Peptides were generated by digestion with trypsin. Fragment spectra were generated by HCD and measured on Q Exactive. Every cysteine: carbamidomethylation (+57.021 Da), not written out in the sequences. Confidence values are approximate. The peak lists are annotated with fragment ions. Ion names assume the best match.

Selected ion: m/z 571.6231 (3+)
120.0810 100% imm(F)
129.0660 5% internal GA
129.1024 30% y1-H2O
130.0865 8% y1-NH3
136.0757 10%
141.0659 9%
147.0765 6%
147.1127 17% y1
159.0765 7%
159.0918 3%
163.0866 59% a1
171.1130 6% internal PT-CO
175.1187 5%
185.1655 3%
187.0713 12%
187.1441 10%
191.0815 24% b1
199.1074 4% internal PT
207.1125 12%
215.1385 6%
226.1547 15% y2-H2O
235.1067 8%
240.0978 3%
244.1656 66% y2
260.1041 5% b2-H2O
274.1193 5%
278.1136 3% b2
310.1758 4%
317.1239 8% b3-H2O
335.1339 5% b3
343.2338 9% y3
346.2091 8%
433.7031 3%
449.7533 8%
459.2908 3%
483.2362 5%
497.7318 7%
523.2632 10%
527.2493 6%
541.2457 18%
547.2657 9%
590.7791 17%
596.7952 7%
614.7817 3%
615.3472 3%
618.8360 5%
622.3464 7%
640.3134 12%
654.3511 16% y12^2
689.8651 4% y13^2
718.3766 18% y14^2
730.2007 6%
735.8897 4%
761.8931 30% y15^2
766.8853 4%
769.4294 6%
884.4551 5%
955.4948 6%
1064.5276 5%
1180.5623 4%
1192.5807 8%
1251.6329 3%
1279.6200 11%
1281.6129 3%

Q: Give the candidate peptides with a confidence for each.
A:
1. (carb)-FSGAAGDRMPTHVVPK - 0.85